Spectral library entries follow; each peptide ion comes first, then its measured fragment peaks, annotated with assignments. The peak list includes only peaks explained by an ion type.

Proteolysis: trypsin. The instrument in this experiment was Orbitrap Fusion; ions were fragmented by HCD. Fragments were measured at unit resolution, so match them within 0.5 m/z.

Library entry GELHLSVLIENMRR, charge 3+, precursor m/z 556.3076
- (159.05 m/z, 21.0) a2
- (175.11 m/z, 26.6) y1
- (187.07 m/z, 27.5) b2
- (300.26 m/z, 13.1) b3
- (409.30 m/z, 17.3) a4
- (437.17 m/z, 20.4) b4
- (456.75 m/z, 100.0) y11+++
- (494.38 m/z, 29.3) y12+++
- (559.35 m/z, 88.8) y9++
- (615.70 m/z, 75.9) y10++
- (684.49 m/z, 81.9) y11++
- (740.94 m/z, 32.8) y12++
- (801.43 m/z, 6.4) y6-NH3
- (818.38 m/z, 6.8) y6
- (849.40 m/z, 8.0) b8
- (914.52 m/z, 4.1) y7-NH3
- (962.47 m/z, 4.0) b9
- (1100.56 m/z, 2.2) y9-NH3
- (1117.60 m/z, 3.2) y9
How sure: very strong, 99%

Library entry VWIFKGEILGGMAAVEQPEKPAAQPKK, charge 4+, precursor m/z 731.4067
- (129.09 m/z, 36.2) y1-H2O
- (147.13 m/z, 11.2) y1
- (258.14 m/z, 25.7) a2 or y2-NH3
- (286.12 m/z, 44.0) b2
- (355.25 m/z, 10.9) y3-NH3
- (372.20 m/z, 24.8) y3
- (399.24 m/z, 11.9) b3
- (487.25 m/z, 8.7) b8++
- (611.50 m/z, 14.7) y11++
- (688.36 m/z, 16.6) y20+++
- (722.40 m/z, 17.6) y7-NH3
- (725.42 m/z, 54.9) y13++
- (761.06 m/z, 54.3) y14++
- (796.62 m/z, 71.4) y15++
- (860.44 m/z, 23.4) b7
- (880.19 m/z, 35.6) y25+++
- (890.60 m/z, 20.6) y17++
- (919.07 m/z, 100.0) y18++
- (973.48 m/z, 32.7) b8
- (1086.59 m/z, 11.0) b9
- (1087.55 m/z, 9.0) b9 iso1
- (1093.55 m/z, 41.8) y10
- (1094.51 m/z, 15.8) y10 iso1
- (1125.27 m/z, 13.7) y22++
- (1200.54 m/z, 18.6) b11
- (1201.54 m/z, 14.5) b11 iso1
- (1221.58 m/z, 9.4) y11
- (1350.61 m/z, 10.3) y12
How sure: very strong, 98%

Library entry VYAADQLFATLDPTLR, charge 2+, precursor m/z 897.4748
- (136.07 m/z, 18.8) immonium Y
- (175.17 m/z, 11.8) y1
- (235.12 m/z, 35.7) a2
- (263.09 m/z, 34.0) b2
- (306.15 m/z, 4.2) a3
- (334.13 m/z, 30.2) b3
- (377.14 m/z, 4.6) a4
- (469.24 m/z, 5.6) y4-NH3
- (486.27 m/z, 100.0) y4
- (487.31 m/z, 27.0) y4 iso1
- (502.23 m/z, 4.2) b5-H2O
- (520.21 m/z, 8.2) b5
- (601.23 m/z, 17.2) y5
- (602.33 m/z, 4.8) y5 iso1
- (631.21 m/z, 3.5) b6-NH3
- (648.24 m/z, 7.8) b6
- (714.38 m/z, 11.2) y6
- (715.42 m/z, 4.8) y6 iso1
- (761.36 m/z, 7.9) b7
- (762.32 m/z, 3.8) b7 iso1
- (815.44 m/z, 28.3) y7
- (816.36 m/z, 17.8) y7 iso1
- (886.43 m/z, 43.7) y8
- (887.50 m/z, 22.9) y8 iso1
- (1015.43 m/z, 4.8) y9-H2O
- (1033.51 m/z, 71.0) y9
- (1034.55 m/z, 46.6) y9 iso1
- (1146.60 m/z, 32.1) y10
- (1147.62 m/z, 21.7) y10 iso1
- (1257.63 m/z, 4.4) y11-NH3
- (1258.56 m/z, 4.2) y11-NH3 iso1
- (1274.65 m/z, 14.1) y11
- (1275.67 m/z, 9.1) y11 iso1
- (1389.69 m/z, 15.4) y12
- (1390.70 m/z, 15.8) y12 iso1
- (1460.73 m/z, 11.2) y13
- (1461.69 m/z, 8.8) y13 iso1
- (1531.73 m/z, 11.1) y14
- (1532.73 m/z, 7.2) y14 iso1
How sure: very strong, 99%

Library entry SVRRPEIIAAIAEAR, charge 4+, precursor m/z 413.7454
- (157.10 m/z, 7.5) y1-H2O
- (158.05 m/z, 9.0) y1-NH3
- (175.16 m/z, 17.4) y1
- (223.78 m/z, 4.2) y4++
- (229.13 m/z, 7.8) y2-NH3
- (246.20 m/z, 41.6) y2
- (357.20 m/z, 6.0) y3-H2O
- (363.32 m/z, 25.6) b6++
- (375.21 m/z, 24.9) y3
- (376.16 m/z, 4.2) y3 iso1
- (419.63 m/z, 13.6) b7++
- (446.23 m/z, 63.2) y4
- (476.14 m/z, 30.7) b8++
- (511.89 m/z, 89.5) b9++
- (547.47 m/z, 100.0) b10++
- (559.28 m/z, 10.9) y5
- (603.92 m/z, 8.6) b11++
- (630.29 m/z, 3.3) y6
- (631.26 m/z, 1.3) y6 iso1
- (708.29 m/z, 3.2) b6-NH3
- (821.40 m/z, 5.7) b7-NH3
- (822.33 m/z, 3.1) b7-NH3 iso1
- (1022.54 m/z, 1.8) b9
- (1093.66 m/z, 1.3) b10
How sure: very strong, 99%